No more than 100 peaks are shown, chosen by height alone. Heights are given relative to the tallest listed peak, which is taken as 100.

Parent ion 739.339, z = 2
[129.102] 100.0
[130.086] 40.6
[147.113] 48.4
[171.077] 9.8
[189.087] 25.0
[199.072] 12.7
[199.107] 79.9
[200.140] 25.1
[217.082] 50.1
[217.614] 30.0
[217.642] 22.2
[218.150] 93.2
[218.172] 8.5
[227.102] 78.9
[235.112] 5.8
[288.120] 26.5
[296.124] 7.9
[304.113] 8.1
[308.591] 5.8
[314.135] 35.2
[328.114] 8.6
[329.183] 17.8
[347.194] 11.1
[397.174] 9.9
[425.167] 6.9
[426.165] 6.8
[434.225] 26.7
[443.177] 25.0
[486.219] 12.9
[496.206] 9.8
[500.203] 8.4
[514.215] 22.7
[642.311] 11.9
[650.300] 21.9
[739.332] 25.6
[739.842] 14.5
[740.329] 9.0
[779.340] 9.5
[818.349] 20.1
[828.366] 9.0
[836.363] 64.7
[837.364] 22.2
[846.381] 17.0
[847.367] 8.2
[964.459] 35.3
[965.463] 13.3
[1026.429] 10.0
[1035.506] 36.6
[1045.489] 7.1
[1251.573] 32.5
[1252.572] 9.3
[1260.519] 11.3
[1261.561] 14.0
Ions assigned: 147.113 y1, 218.150 y2, 347.194 y3, 434.225 y4, 650.300 y6, 779.340 y7, 836.363 y8, 964.459 y9, 1035.506 y10, 1251.573 y12, 227.102 b2, 314.135 b3, 443.177 b4, 514.215 b5, 642.311 b6, 828.366 b8, 1260.519 b12, 129.102 y1-H2O, 130.086 y1-NH3, 200.140 y2-H2O, 329.183 y3-H2O, 818.349 y8-H2O, 296.124 b3-H2O, 425.167 b4-H2O, 496.206 b5-H2O, 1026.429 b10-H2O, 199.107 a2, 486.219 a5, 739.332 precursor²⁺, 189.087 ES-CO internal, 199.072 ES-H2O internal, 217.082 ES internal, 288.120 SEA internal, 304.113 SES internal, 837.364 y8 M+1, 965.463 y9 M+1, 1252.572 y12 M+1
Peptide matches:
- PESEAKGESESEAK (99%)
Modifications: none
Monoisotopic mass: 1476.6580 Da
Bonds covered: 11 of 13
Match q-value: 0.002
From protein: Germ cell nuclear acidic protein (Gcna, A0A1D9BZF0)
Organism: Mus musculus
Order not shown by the fragments: P1-E2, S9-E10

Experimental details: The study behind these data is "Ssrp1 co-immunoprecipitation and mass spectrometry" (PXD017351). The sample is from Mus musculus. Recorded for this sample: strain: E14 embryonic stem cells; material: cells; treatment: bait: 3HA-Ssrp1; extract: anti-HA immunoprecipitation. The digestion used trypsin. Data were collected with HCD fragmentation on Q Exactive.